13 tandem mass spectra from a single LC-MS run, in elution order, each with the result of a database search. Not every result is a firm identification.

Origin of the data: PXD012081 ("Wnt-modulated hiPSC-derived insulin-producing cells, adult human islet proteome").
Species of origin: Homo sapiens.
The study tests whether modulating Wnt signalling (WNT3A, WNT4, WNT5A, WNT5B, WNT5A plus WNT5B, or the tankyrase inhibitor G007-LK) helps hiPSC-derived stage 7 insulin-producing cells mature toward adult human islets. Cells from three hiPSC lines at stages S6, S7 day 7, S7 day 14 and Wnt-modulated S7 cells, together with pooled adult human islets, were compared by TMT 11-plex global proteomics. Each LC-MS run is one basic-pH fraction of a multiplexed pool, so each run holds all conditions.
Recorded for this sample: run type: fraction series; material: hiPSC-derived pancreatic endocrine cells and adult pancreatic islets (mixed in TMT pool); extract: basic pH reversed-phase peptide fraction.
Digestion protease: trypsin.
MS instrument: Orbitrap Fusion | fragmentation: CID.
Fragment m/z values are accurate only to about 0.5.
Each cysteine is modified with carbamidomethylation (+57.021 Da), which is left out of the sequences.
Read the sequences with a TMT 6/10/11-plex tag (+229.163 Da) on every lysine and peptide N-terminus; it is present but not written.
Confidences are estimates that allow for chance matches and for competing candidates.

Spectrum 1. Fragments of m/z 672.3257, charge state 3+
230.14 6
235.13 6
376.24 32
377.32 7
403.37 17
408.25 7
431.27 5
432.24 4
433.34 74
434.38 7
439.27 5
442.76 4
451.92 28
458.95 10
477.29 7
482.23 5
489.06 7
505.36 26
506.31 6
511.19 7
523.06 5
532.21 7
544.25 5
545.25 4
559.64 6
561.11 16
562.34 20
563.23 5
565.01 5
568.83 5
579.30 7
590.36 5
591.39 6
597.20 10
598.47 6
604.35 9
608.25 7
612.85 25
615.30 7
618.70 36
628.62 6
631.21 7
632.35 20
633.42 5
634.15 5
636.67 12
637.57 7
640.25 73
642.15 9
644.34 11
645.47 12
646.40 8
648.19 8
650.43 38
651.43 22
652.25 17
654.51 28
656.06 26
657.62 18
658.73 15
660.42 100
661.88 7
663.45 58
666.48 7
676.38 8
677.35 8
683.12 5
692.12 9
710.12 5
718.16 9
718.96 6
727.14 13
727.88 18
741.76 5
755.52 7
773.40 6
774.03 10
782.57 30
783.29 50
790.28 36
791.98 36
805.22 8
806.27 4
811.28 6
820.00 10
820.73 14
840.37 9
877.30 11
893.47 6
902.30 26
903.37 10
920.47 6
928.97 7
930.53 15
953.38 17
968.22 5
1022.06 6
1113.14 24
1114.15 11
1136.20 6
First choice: TTEN[Deamidated]NYCPHYEK (tentative, 50%) / TTENN[Deamidated]YCPHYEK (doubtful, 35%) / none of these (doubtful, 15%)
The fragments leave the site open.
Taxon: Homo sapiens
Precursor neutral mass: 2013.955 Da
Fragment matches (best match): 783.29 is y10-H2O++, 790.28 is b5+, 791.98 is y10++, 376.24 is y1+, 451.92 is y5++, 505.36 is y2+, 902.30 is y5+, 562.34 is y11+++, 727.88 is y9++, 953.38 is b6+, 403.37 is y4++ or y7-H2O+++, 561.11 is b3+, 820.73 is b11++, 903.37 is y5+ iso1, 805.22 is y4+, 676.38 is b4+, 477.29 is b6++, 377.32 is y1+ iso1, 506.31 is y2+ iso1, 806.27 is y4+ iso1

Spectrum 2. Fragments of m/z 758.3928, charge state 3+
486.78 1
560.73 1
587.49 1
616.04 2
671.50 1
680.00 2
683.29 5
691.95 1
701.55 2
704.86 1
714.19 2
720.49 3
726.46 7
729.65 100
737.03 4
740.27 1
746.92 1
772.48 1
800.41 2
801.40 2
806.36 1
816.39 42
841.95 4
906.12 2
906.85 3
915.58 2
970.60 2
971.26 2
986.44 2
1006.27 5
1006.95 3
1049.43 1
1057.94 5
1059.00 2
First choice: SEALAVDGAGKPGAEEAQD (confident, 99%)
Modified residues: only the fixed ones
Intensity explained: 74%
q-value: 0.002
Taxon: Homo sapiens
Precursor neutral mass: 2272.157 Da
Residues whose order the peaks leave open: S1-D7, G8-K11, P12-A14, Q18-D19
Fragment matches: 729.65 is b11++, 816.39 is y8+, 841.95 is b14++, 1006.95 is b17++, 720.49 is b11-H2O++, 906.85 is b15++, 971.26 is b16++, 915.58 is b7+

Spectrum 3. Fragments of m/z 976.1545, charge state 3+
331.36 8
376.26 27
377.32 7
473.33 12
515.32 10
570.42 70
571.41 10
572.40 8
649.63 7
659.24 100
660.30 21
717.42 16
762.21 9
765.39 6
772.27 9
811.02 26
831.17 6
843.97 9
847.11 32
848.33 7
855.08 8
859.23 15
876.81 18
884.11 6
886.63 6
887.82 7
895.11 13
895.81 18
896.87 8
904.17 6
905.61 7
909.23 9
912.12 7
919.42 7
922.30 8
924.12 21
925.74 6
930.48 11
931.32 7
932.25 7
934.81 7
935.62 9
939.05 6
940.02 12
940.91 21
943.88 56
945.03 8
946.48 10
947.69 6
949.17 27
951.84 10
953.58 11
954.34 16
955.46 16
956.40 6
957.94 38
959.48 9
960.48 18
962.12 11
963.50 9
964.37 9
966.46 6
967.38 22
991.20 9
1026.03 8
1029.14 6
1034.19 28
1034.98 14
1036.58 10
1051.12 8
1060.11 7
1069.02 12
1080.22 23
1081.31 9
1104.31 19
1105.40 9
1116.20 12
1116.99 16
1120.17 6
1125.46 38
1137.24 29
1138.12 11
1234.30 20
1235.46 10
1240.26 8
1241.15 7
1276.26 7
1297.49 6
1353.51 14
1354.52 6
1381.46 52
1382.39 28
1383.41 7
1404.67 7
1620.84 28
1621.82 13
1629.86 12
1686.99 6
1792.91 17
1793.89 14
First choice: GDIGP[Oxidation]P[Oxidation]GPQGPP[Oxidation]GPQGPNGLSIP[Oxidation]GEQGR (doubtful, 30%) / GDIGPP[Oxidation]GP[Oxidation]QGPP[Oxidation]GPQGPNGLSIP[Oxidation]GEQGR (doubtful, 5%) / none of these (leaning, 65%)
The fragments leave the site open.
Precursor neutral mass: 2925.442 Da
Fragment matches (best match): 659.24 is y6+, 1125.46 is b22-H2O++, 847.11 is y17++, 1137.24 is b10+, 1034.19 is b20++, 949.17 is b18++, 1080.22 is b9+, 924.12 is y19++ or a8+, 660.30 is y6+ iso1, 1234.30 is b11+, 895.81 is y18++, 859.23 is y8+, 1069.02 is b21-H2O++, 1138.12 is b10+ iso1, 1036.58 is y21++, 1235.46 is b11+ iso1, 772.27 is y7+, 1081.31 is b9+ iso1, 843.97 is b16++, 762.21 is y15++, 855.08 is b7+, 1240.26 is y12+, 1241.15 is y12+ iso1, 1404.67 is b13+, 1297.49 is y13+, 1029.14 is y10+

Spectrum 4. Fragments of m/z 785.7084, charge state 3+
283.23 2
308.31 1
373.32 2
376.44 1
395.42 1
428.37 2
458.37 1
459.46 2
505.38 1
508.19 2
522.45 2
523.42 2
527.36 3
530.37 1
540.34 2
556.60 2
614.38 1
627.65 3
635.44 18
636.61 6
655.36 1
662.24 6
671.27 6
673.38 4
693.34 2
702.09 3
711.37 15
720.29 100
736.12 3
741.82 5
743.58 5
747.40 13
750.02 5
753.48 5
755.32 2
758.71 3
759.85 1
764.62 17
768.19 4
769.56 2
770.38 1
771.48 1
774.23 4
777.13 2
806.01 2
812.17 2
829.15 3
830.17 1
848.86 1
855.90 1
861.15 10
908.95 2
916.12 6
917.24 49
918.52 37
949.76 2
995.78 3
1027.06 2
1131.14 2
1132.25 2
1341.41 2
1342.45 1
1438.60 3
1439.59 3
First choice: EYIPGQPPLSQSSDSS[Phospho]PTR (doubtful, 35%) / EYIPGQPPLSQSS[Phospho]DSSPTR (doubtful, 35%) / EYIPGQPPLSQS[Phospho]SDSSPTR (doubtful, 15%) / EYIPGQPPLS[Phospho]QSSDSSPTR (doubtful, 5%)
The fragments leave the site open.
Taxon: Homo sapiens
Precursor neutral mass: 2354.103 Da
Fragment matches (best match): 720.29 is b11++ or y13++, 917.24 is b6+ or y17++, 635.44 is b3+, 711.37 is b11-H2O++ or y13-NH3++, 861.15 is y16++, 636.61 is b3+ iso1, 662.24 is y12-H2O++, 916.12 is y8+, 1438.60 is y13+, 829.15 is y7+, 1131.14 is y10+, 522.45 is y9++, 1132.25 is y10+ iso1, 830.17 is y7+ iso1

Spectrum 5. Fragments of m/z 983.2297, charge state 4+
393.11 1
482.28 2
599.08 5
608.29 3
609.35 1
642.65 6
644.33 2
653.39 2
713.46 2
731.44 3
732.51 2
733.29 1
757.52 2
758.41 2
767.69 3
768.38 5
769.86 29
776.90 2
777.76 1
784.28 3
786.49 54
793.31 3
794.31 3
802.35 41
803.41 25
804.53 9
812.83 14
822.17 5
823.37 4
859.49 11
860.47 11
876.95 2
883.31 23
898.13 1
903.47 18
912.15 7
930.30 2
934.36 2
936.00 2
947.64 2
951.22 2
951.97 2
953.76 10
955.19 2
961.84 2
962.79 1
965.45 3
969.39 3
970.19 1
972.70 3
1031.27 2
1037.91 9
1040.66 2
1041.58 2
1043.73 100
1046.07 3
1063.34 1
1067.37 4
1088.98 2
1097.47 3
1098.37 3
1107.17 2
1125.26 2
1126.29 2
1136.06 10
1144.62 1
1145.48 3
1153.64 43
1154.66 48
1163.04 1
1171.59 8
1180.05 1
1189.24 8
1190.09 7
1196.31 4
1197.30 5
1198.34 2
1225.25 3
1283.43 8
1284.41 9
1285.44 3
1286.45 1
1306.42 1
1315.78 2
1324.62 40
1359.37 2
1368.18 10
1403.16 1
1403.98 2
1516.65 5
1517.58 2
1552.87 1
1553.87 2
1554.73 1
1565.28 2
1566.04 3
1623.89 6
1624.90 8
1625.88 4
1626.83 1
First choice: AGQGTSAPPEASPTAAPESSTSFPPAPTSGMSHPPPAAR picked at isotope +1 (doubtful, 20%) / AGQGTSAPPEASPTAAPESSTSFPPAPTSGMSHPPPAAR[Deamidated] (doubtful, 10%) / none of these (leaning, 70%)
Deamidation and a 13C precursor both add about 1 Da.
Precursor neutral mass: 3928.890 Da (M+1 peak)
Fragment matches (best match): 1153.64 is y23++, 802.35 is b7+, 769.86 is y23+++, 803.41 is b7+ iso1, 859.49 is y17++, 953.76 is y19++, 1189.24 is y24++, 1623.89 is b16+, 731.44 is b6+, 608.29 is y6+, 644.33 is b5+, 1040.66 is y21++, 732.51 is b6+ iso1, 609.35 is y6+ iso1

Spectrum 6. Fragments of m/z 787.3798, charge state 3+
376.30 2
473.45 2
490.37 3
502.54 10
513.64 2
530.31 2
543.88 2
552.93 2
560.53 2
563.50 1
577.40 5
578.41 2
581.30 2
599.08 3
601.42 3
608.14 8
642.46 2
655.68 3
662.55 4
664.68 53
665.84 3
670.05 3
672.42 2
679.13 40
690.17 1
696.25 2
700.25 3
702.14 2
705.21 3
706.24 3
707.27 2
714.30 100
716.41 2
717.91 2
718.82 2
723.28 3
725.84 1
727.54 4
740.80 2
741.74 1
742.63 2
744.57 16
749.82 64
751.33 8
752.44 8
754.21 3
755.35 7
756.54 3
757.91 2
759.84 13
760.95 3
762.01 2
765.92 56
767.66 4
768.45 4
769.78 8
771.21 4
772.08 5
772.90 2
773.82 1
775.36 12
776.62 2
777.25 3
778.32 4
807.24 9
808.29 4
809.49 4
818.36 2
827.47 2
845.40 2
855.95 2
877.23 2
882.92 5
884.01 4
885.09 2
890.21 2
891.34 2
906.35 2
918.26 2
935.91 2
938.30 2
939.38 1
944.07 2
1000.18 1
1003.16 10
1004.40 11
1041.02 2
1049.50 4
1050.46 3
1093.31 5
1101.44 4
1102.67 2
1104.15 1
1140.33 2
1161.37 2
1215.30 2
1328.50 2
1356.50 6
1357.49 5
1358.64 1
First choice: GIYVM[Oxidation]ESDDTPVTESDLSR picked at isotope +1 (fairly confident, 90%)
Modified residues: oxidation on M5
Intensity explained: 15%
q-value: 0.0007
Taxon: Homo sapiens
Precursor neutral mass: 2359.118 Da (M+1 peak)
Residues whose order the peaks leave open: G1-M5, E6-T10, P11-V12, E14-L17, S18-R19
Fragment matches: 679.13 is b10++, 502.54 is y9++, 1003.16 is y9+, 807.24 is y7+, 1356.50 is b10+, 1357.49 is b10+ iso1, 1049.50 is b17++, 809.49 is b5+, 808.29 is y7+ iso1, 706.24 is y6+, 827.47 is b13++, 707.27 is y6+ iso1

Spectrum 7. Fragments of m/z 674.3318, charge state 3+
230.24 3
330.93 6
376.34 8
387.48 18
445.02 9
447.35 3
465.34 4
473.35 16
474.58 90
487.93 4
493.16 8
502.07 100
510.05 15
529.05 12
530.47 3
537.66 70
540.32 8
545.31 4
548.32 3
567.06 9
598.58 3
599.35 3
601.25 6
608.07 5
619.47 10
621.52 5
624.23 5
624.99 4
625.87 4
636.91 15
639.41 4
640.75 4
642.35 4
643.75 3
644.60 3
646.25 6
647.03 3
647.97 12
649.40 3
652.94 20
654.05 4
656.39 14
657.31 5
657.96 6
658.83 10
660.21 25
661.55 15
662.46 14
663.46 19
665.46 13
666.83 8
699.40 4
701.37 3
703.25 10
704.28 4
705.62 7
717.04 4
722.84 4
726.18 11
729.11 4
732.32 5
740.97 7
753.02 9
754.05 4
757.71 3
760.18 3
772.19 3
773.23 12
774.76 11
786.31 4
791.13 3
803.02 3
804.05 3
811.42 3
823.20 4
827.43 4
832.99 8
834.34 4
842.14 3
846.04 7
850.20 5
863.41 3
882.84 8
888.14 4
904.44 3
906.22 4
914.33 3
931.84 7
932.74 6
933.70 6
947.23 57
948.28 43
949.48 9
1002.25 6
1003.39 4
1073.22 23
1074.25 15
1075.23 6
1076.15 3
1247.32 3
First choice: GQNMLDGGAPFYTTYR picked at isotope +1 (confident, 99%)
Modified residues: only the fixed ones
Intensity explained: 50%
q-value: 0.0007
Taxon: Homo sapiens
Precursor neutral mass: 2019.974 Da (M+1 peak)
Residues whose order the peaks leave open: G1-N3, Y12-R16
Fragment matches: 502.07 is b8++, 474.58 is y7++, 537.66 is b9++, 947.23 is y7+, 948.28 is y7+ iso1, 660.21 is b4+, 1073.22 is b9+, 1074.25 is b9+ iso1, 510.05 is y8++, 773.23 is b5+, 529.05 is b3+, 703.25 is y5+, 567.06 is y10++, 1002.25 is b8+, 850.20 is y6+, 624.23 is y11++, 704.28 is y5+ iso1, 888.14 is b6+, 1003.39 is b8+ iso1, 1247.32 is y11+

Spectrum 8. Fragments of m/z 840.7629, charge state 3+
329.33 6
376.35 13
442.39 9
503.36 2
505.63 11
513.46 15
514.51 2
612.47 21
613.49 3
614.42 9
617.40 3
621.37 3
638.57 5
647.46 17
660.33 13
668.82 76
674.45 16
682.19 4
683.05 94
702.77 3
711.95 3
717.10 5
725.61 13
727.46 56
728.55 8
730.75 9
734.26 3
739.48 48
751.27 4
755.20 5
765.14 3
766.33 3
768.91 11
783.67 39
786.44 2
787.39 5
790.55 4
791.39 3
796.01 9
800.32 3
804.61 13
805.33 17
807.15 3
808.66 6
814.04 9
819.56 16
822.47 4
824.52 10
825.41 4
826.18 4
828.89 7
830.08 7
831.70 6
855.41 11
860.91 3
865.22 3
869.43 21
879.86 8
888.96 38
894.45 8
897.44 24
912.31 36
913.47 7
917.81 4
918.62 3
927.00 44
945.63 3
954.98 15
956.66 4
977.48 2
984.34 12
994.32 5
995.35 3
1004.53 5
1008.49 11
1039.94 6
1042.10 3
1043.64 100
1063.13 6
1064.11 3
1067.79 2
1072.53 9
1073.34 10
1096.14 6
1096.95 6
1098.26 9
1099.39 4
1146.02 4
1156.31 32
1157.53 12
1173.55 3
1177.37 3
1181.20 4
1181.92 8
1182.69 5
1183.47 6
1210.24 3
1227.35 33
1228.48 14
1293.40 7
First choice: VLAVN[Deamidated]QENEHLMEDYEK (confident, 99%)
Modified residues: deamidation on N5
Intensity explained: 58%
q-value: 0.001
Taxon: Homo sapiens
Precursor neutral mass: 2519.267 Da
Residues whose order the peaks leave open: none
Fragment matches: 1043.64 is y6+, 683.05 is b10++, 727.46 is b5+, 739.48 is b11++, 927.00 is b14++, 783.67 is y4+, 912.31 is y5+, 1156.31 is y7+, 897.44 is y12++, 612.47 is b4+, 869.43 is b13++, 647.46 is y8++, 805.33 is b12++, 513.46 is b3+, 954.98 is y13++, 376.35 is y1+, 1008.49 is b15++, 855.41 is b6+, 768.91 is y10++, 1073.34 is b16++, 824.52 is y11-H2O++, 796.01 is b12-H2O++, 614.42 is b9++, 442.39 is b2+, 894.45 is y5-H2O+, 728.55 is b5+ iso1, 913.47 is y5+ iso1, 329.33 is b1+, 1004.53 is y14++, 711.95 is y9++, 613.49 is b4+ iso1, 514.51 is b3+ iso1

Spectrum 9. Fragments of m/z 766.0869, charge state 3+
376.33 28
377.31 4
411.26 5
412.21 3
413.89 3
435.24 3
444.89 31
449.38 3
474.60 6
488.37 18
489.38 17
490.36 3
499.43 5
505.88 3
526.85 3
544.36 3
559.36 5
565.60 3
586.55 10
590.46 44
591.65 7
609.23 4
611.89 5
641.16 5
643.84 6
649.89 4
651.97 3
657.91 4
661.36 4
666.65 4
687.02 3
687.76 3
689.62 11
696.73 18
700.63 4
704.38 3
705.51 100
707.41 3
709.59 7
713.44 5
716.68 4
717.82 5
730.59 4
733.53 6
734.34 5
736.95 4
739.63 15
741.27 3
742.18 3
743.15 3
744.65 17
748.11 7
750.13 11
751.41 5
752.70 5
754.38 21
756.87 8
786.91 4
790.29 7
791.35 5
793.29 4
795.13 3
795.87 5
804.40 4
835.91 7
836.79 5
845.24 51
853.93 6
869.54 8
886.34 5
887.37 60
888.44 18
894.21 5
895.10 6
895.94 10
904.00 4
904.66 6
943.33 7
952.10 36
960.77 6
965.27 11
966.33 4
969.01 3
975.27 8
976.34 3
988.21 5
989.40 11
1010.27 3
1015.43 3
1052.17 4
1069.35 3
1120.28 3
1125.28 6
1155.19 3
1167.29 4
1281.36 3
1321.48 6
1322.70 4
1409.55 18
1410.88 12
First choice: SQ[Deamidated]IFSTASDNQPTVTIK (fairly confident, 95%)
Modified residues: deamidation on Q2
Intensity explained: 43%
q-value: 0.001
Taxon: Homo sapiens
Precursor neutral mass: 2295.239 Da
Residues whose order the peaks leave open: S1-I3, F4-Q11, P12-T13, T15-I16
Fragment matches: 705.51 is b11++, 887.37 is y6+, 845.24 is b14-H2O++, 590.46 is y3+, 952.10 is b16-H2O++, 376.33 is y1+, 1409.55 is b11+, 888.44 is y6+ iso1, 689.62 is y4+, 895.94 is b15-H2O++ or b15-NH3++, 591.65 is y3+ iso1, 559.36 is b3+, 377.31 is y1+ iso1

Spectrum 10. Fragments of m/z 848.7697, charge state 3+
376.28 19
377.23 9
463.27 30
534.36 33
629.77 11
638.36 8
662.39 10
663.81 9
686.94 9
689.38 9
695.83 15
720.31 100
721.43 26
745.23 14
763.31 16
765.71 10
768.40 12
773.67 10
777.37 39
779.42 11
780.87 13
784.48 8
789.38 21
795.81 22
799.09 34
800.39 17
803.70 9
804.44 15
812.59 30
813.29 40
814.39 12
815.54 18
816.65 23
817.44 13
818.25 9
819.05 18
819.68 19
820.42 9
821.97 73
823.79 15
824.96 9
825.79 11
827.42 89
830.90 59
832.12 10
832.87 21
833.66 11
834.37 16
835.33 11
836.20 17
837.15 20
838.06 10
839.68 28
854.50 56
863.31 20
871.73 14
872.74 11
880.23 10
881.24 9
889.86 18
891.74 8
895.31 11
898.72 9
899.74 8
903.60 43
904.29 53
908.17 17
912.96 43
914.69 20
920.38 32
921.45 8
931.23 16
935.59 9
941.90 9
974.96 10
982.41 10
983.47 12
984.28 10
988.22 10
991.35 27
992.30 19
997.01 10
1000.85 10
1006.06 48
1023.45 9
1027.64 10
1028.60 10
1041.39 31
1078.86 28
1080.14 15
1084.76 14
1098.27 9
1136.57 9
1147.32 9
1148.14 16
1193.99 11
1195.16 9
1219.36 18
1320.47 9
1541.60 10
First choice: LFTAHN[Deamidated]NM[Oxidation]TNYATVWASK (tentative, 40%) / LFTAHNNM[Oxidation]TN[Deamidated]YATVWASK (doubtful, 30%) / LFTAHNN[Deamidated]M[Oxidation]TNYATVWASK (doubtful, 20%)
The fragments leave the site open.
Taxon: Homo sapiens
Precursor neutral mass: 2543.287 Da
Fragment matches (best match): 720.31 is y4+, 854.50 is b13-H2O++, 1006.06 is b15++, 912.96 is b14++, 813.29 is b12++, 777.37 is b11++, 534.36 is y3+, 920.38 is y6+, 1041.39 is b16++, 463.27 is y2+, 991.35 is y7+, 721.43 is y4+ iso1, 863.31 is b13++, 992.30 is y7+ iso1, 376.28 is y1+, 695.83 is b10++, 662.39 is b4+, 941.90 is y14++, 921.45 is y6+ iso1

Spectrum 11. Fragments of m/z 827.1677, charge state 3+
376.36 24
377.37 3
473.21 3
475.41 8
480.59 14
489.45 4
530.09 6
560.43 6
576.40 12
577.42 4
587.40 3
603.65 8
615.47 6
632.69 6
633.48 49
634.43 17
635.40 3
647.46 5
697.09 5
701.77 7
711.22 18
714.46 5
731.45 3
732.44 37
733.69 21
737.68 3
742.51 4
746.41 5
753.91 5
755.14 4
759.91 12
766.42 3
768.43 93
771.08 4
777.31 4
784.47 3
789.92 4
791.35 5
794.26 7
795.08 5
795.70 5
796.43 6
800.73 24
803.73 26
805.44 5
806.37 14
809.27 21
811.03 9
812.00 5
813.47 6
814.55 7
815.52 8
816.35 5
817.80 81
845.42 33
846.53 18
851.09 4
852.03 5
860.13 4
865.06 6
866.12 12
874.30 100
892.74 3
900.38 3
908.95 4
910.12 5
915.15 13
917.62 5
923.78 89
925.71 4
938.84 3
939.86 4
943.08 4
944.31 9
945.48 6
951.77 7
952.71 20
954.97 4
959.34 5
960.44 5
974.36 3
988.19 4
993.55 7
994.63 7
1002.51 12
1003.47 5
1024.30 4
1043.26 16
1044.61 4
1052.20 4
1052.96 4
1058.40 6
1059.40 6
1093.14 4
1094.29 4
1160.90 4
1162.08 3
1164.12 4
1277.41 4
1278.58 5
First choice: KLGSDVFSQN[Deamidated]VIVGTVK (leaning, 75%) / KLGSDVFSQNVIVGTVK picked at isotope +1 (doubtful, 10%) / KLGSDVFSQ[Deamidated]NVIVGTVK (doubtful, 5%)
Deamidation and a 13C precursor both add about 1 Da.
Taxon: Homo sapiens
Precursor neutral mass: 2478.481 Da
Fragment matches (best match): 874.30 is b12++, 768.43 is b10++, 923.78 is b13++, 817.80 is b11++, 633.48 is y4+, 732.44 is y5+, 845.42 is y6+, 376.36 is y1+, 952.71 is b14++, 846.53 is y6+ iso1, 711.22 is b9++, 634.43 is y4+ iso1, 480.59 is b5++, 915.15 is b13-H2O++, 759.91 is b10-NH3++ or b10-H2O++, 576.40 is y3+, 603.65 is b7++, 475.41 is y2+, 577.42 is y3+ iso1, 377.37 is y1+ iso1, 587.40 is b1+

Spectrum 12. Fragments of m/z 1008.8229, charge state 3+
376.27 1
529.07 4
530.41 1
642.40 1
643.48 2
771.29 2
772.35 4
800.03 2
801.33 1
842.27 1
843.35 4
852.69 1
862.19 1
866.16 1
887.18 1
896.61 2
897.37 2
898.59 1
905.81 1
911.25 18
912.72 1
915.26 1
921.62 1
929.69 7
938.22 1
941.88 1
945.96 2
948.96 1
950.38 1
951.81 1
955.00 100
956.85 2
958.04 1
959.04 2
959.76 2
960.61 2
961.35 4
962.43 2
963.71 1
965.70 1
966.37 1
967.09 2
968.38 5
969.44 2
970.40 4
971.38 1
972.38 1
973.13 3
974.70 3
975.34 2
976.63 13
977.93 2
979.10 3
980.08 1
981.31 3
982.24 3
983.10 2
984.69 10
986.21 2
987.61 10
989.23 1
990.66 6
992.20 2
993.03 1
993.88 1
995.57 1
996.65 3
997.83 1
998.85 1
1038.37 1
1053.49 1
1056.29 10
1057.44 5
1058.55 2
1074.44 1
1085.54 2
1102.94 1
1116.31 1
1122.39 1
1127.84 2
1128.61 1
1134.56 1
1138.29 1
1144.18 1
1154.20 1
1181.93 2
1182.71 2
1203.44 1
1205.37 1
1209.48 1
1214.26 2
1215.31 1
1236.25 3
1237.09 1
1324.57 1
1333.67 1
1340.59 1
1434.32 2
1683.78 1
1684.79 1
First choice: FCLSETSCPQEDHFPPNLCVK picked at isotope +1 (confident, 98%)
Modified residues: only the fixed ones
Intensity explained: 16%
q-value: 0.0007
Taxon: Homo sapiens
Precursor neutral mass: 3023.447 Da (M+1 peak)
Residues whose order the peaks leave open: F1-H13, P15-K21
Fragment matches: 911.25 is b13++, 976.63 is y14-H2O++, 984.69 is b14++, 1056.29 is y7+, 1057.44 is y7+ iso1

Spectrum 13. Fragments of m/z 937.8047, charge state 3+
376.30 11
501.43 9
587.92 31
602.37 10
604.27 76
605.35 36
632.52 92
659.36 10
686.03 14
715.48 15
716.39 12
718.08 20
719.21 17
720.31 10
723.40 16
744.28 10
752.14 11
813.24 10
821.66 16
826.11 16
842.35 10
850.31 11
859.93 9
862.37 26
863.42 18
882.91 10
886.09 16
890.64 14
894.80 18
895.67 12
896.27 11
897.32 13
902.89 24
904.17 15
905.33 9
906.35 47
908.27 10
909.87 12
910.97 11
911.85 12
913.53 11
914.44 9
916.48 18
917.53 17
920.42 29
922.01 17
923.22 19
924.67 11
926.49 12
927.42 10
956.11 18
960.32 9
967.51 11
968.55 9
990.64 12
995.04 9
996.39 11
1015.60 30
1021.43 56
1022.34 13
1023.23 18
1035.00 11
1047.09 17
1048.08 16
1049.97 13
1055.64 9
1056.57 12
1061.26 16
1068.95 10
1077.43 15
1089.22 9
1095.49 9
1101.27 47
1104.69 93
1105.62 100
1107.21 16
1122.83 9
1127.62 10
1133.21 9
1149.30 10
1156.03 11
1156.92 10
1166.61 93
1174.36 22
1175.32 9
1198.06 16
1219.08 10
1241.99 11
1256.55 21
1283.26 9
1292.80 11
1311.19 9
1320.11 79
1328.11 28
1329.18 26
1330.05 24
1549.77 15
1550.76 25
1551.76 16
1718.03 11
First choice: ASLTLFCPEEGDWKN[Deamidated]SNLDR (fairly confident, 95%)
Modified residues: deamidation on N15
Intensity explained: 22%
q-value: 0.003
Taxon: Homo sapiens
Precursor neutral mass: 2810.392 Da
Residues whose order the peaks leave open: A1-L3, C7-D12, W13-K14, S16-R20
Fragment matches: 1105.62 is y16++, 1104.69 is b15++, 604.27 is y5+, 605.35 is y5+ iso1, 862.37 is b6+, 718.08 is y10++ or b11++, 863.42 is b6+ iso1, 1047.09 is b14++, 1549.77 is b12+, 715.48 is b5+, 1156.03 is y17++, 602.37 is b4+, 501.43 is b3+